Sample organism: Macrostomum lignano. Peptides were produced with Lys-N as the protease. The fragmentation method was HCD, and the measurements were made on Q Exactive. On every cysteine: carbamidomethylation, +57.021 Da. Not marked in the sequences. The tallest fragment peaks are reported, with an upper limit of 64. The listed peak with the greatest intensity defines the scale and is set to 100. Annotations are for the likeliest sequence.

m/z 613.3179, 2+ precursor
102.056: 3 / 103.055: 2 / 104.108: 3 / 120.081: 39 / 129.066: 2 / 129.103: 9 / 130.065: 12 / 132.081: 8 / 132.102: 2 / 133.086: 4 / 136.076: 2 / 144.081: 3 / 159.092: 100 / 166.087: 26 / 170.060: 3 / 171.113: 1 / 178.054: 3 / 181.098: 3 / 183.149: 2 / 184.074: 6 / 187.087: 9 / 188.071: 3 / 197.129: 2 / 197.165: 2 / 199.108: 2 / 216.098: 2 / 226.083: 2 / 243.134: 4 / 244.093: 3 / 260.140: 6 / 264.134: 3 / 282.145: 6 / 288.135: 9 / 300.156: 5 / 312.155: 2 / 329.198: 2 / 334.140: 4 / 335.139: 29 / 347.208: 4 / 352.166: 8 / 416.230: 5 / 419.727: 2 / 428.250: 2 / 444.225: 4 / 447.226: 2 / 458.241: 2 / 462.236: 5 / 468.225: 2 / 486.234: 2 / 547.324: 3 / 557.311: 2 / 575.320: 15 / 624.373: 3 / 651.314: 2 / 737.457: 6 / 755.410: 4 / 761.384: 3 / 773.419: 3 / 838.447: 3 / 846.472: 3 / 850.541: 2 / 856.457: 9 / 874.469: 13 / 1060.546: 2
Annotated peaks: {"y1+": 166.087, "y2+": 352.166, "y5+": 651.314, "b3+": 347.208, "b4+": 462.236, "b5+": 575.320, "b7+": 773.419, "b8+": 874.469, "b9+": 1060.546, "b3-H2O+": 329.198, "b4-H2O+": 444.225, "b5-H2O+": 557.311, "b7-H2O+": 755.410, "b8-H2O+": 856.457, "a5+": 547.324, "a8+": 846.472, "int PT-CO": 171.113, "int PT-H2O": 181.098, "int PT": 199.108, "int TW-CO": 260.140, "int PTT-H2O": 282.145, "int TW": 288.135, "int PTT": 300.156, "int AFD": 334.140, "int AFDL": 447.226, "int PTTW": 486.234, "imm. F": 120.081, "imm. W": 159.092}
ID: KAFDLPTTWF
Estimated probability: 99%
Close rivals: -
Chemical formula: C61H84N12O15 | Share of listed intensity explained: 65% | Bonds covered: 6 of 9 | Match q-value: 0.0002